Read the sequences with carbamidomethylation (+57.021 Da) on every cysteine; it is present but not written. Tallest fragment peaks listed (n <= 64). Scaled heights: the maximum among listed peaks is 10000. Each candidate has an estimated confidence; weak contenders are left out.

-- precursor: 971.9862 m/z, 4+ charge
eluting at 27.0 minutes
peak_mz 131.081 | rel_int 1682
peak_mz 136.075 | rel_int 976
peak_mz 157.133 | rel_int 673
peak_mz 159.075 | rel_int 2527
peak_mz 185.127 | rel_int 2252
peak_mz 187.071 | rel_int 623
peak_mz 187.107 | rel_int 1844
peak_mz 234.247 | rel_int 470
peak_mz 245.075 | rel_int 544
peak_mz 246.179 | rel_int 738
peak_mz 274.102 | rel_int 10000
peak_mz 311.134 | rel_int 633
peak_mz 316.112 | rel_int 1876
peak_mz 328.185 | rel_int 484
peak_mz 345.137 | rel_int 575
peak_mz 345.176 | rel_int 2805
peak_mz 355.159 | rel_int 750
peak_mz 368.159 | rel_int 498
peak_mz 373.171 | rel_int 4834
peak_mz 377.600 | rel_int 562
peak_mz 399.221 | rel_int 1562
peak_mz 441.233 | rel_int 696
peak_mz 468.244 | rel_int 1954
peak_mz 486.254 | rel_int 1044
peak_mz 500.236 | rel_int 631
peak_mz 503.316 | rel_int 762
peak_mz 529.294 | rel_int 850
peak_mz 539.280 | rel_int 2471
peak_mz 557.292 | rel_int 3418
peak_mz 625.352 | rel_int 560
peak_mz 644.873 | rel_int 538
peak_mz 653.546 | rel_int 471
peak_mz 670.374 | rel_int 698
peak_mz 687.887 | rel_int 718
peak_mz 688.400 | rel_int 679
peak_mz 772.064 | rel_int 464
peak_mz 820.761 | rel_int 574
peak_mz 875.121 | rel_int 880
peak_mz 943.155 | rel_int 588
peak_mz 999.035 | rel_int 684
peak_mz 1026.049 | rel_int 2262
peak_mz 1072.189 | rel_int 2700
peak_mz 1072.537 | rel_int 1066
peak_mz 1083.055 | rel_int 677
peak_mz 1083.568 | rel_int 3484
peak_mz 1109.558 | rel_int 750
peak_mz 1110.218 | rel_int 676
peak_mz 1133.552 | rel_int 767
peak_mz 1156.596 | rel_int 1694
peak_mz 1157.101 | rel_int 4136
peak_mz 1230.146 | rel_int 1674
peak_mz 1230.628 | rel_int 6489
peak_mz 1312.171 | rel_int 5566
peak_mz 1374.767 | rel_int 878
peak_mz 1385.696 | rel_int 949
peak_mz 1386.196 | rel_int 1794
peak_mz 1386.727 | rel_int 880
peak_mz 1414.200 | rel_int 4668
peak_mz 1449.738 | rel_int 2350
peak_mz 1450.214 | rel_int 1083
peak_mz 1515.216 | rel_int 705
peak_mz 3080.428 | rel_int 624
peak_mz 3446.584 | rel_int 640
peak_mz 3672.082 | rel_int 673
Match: SADVLALADEAGFYFFN(+0.98)GNYKVDSPKNFNIAGTVVK as its M+2 isotope
Confidence: 90%
PTMs: deamidation on N17
Calculated mass: 3881.9152 Da
Bonds covered: 17 of 35
Observed mass: 3883.916 Da (M+2 peak)
Residues whose order the peaks leave open: S1-A2, A8-E10, G18-D23, S24-A31, G32-V34, V35-K36
Labelled peaks: 131.081 a2; 136.075 imm(Y); 157.133 internal LA-CO; 159.075 b2; 185.127 internal LA; 187.071 internal AD; 245.075 internal DE; 246.179 y2; 274.102 b3; 316.112 internal ADE; 328.185 internal DVL; 345.176 a4; 355.159 b4-H2O; 368.159 internal GFY; 373.171 b4; 399.221 internal ADVL; 468.244 b5-H2O; 486.254 b5; 503.316 y5; 529.294 a6; 539.280 b6-H2O; 557.292 b6; 670.374 b7; 687.887 y13²⁺; 820.761 y22³⁺; 875.121 y23³⁺; 943.155 y25³⁺; 1026.049 y19²⁺; 1083.568 y20²⁺; 1109.558 y30³⁺; 1157.101 y21²⁺; 1230.628 y22²⁺; 1312.171 y23²⁺; 1374.767 y13; 1385.696 y24²⁺; 1386.196 y24²⁺ iso1; 1414.200 y25²⁺; 1449.738 y26²⁺

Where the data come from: Organism(s): Mus musculus. The study maps glycan modifications on the thrombospondin type 1 repeats of ADAMTSL2, including O-fucosylation, glucose-fucose elongation, C-mannosylation and N-glycosylation. Recombinant mouse ADAMTSL2 (wild type or the geleophysic dysplasia mutant S641L) was expressed in HEK293T cells, purified and digested with trypsin or chymotrypsin for glycopeptide mass spectrometry. The sample: strain: HEK293T (expression host); material: purified recombinant ADAMTSL2-Myc-6xHis protein. Proteins were subjected to digestion with trypsin. Acquisition: HCD on Q Exactive.